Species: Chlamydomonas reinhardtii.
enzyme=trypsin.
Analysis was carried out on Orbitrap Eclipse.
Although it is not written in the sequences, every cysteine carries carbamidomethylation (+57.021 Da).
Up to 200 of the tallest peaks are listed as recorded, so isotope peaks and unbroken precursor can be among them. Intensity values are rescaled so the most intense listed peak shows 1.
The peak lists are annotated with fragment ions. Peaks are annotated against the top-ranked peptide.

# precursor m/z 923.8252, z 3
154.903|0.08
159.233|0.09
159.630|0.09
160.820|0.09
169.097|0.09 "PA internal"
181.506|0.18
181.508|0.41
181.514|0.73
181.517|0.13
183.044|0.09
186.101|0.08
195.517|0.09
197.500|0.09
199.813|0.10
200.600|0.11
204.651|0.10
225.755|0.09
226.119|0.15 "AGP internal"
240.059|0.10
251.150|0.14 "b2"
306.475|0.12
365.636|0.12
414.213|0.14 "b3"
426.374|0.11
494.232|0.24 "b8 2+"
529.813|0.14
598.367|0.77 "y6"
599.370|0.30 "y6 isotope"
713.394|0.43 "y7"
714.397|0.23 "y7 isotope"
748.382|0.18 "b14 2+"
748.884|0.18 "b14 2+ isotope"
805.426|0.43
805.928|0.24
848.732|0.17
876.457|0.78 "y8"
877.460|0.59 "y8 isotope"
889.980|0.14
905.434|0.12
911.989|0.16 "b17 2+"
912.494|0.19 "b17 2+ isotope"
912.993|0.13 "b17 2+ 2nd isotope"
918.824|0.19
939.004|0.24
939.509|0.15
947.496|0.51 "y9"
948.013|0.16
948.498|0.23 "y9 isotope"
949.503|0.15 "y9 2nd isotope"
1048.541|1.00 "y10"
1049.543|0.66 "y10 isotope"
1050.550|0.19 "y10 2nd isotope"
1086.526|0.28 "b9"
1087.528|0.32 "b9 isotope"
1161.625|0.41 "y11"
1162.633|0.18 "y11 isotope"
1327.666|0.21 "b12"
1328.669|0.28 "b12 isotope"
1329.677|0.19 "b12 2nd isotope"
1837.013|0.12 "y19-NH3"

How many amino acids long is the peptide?
Length: 26 residues.

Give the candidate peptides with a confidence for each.
LHYFEPEAVLAGPALLTAYDPAALAR
Estimated confidence: 99%